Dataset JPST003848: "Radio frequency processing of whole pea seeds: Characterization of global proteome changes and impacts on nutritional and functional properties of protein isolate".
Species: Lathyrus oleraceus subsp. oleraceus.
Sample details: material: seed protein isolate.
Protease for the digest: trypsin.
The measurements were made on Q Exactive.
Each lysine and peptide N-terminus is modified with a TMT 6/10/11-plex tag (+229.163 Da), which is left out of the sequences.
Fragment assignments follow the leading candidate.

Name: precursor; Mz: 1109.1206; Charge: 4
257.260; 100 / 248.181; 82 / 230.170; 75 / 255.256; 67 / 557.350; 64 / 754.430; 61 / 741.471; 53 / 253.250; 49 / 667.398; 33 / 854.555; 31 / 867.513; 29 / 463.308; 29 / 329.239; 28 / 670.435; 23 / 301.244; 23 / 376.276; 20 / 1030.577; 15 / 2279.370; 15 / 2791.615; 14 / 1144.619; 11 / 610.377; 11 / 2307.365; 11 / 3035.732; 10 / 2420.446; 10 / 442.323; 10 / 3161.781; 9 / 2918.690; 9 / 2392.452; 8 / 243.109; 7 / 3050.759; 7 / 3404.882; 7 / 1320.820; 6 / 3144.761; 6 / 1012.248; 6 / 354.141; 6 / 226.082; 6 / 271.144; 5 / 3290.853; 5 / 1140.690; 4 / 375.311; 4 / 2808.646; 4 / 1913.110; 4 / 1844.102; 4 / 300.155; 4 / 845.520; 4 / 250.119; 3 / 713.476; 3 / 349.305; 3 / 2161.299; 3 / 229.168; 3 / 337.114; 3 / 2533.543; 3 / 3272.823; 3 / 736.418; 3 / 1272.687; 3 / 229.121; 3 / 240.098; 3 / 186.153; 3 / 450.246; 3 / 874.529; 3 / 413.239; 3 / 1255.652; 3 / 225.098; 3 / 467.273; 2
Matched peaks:
intact tag: 230.170
internal NQ: 243.109
internal DLA: 300.155
a1: 301.244
b1: 329.239
y1: 376.276
internal LDLA: 413.239
b2: 442.323
y2: 463.308
internal PVNR: 467.273
b3: 557.350
y3: 610.377
y4: 667.398
b4: 670.435
a5: 713.476
y5-H2O: 736.418
b5: 741.471
y5: 754.430
b6: 854.555
y6: 867.513
y7: 1030.577
y8: 1144.619
y9-NH3: 1255.652
y9: 1272.687
b10: 1320.820
b15: 1844.102
b16-H2O: 1913.110
Candidates:
1. VLDLAIPVNRPGQLQSFLLSGNKNQQNYLSGFSK (90%)
Modified residues: only the fixed ones
Theoretical neutral mass: 4432.4839 Da
Intensity explained: 53%
Taxon: Pisum sativum
Precursor neutral mass: 4432.453 Da